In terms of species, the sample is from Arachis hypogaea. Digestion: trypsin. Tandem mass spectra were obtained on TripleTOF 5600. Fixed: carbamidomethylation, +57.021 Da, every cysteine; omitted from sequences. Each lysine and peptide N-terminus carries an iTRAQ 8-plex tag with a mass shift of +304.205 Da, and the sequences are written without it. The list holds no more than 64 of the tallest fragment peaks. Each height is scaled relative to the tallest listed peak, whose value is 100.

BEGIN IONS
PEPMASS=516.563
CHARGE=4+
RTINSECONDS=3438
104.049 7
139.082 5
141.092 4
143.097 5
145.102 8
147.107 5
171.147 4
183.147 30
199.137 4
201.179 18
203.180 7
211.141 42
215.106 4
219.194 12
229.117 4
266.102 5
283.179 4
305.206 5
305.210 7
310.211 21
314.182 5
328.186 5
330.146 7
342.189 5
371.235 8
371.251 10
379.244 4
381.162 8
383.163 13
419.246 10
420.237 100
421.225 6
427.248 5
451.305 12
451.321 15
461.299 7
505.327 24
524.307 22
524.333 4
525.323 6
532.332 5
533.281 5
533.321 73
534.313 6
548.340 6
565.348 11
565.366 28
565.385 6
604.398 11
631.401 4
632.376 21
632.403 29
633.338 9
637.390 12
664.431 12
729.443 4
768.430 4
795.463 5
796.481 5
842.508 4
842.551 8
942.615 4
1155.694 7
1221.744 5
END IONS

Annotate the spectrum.
451.321	y1
565.366	y2
283.179	y2++
664.431	y3
795.463	y4
420.237	b1
533.321	b2
632.403	b3
729.443	b4
1155.694	b8
548.340	y2-NH3
505.327	a2
604.398	a3
229.117	internal DI
310.211	internal LVP
328.186	internal VDI
524.307	internal PIVVD
637.390	internal PIVVDI
305.210	whole tag

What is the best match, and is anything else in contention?
DLVPIVVDIMVNK
ID confidence: 0.99

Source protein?
Ferredoxin--nitrite reductase, chloroplastic (Ahy_B10g103087, A0A444X377), residues 569 to 581 (other genes whose proteins hold it: 1).